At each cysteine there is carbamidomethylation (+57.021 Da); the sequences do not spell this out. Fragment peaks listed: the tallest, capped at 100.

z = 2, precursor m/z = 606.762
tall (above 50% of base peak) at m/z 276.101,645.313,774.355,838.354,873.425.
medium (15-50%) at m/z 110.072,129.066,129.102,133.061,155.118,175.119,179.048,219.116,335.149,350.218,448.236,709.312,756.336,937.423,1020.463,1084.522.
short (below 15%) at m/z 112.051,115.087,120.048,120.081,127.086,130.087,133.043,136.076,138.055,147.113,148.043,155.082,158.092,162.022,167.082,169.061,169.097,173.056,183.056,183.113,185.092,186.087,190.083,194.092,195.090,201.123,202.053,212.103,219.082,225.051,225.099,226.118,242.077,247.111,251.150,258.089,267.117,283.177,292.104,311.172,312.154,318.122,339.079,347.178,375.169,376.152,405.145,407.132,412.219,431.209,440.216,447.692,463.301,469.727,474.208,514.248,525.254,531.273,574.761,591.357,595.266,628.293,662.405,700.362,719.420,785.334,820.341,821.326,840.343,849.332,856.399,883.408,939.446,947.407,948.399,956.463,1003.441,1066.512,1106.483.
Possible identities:
1. GAM[Oxidation]VENM[Oxidation]ICR [99%]
Mods: oxidation on M3 and oxidation on M7; Formula: C46H81N15O17S3; Calculated monoisotopic mass: 1211.5097 Da; Matched intensity: 57%; Measured neutral mass: 1211.509 Da
Assigned peaks:
m/z 129.066: b2
m/z 133.043: immonium C(cam)
m/z 158.092: y1-17
m/z 175.119: y1
m/z 212.103: b3-64
m/z 258.089: b3-18
m/z 276.101: b3
m/z 311.172: b4-64
m/z 318.122: y2-17
m/z 335.149: y2
m/z 347.178: a4
m/z 375.169: b4
m/z 376.152: internal M[Oxidation]VE
m/z 431.209: y3-17
m/z 440.216: b5-64
m/z 448.236: y3
m/z 531.273: y4-64
m/z 574.761: parent-64^2
m/z 595.266: y4
m/z 645.313: y5-64
m/z 709.312: y5
m/z 774.355: y6-64
m/z 820.341: y6-18
m/z 821.326: y6-17
m/z 838.354: y6
m/z 873.425: y7-64
m/z 937.423: y7
m/z 1020.463: y8-64

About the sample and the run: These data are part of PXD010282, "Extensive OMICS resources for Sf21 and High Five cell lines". Organisms in this study: Spodoptera frugiperda and Trichoplusia ni. Recorded for this sample: strain: Sf21; material: cells; extract: tryptic peptides, high pH reversed-phase prefractionated; method: MaxQuant Andromeda peak list, HCD FTMS. Proteins were proteolysed with trypsin. The peak lists were processed by MaxQuant, which moves fragments of known charge to their 1+ m/z.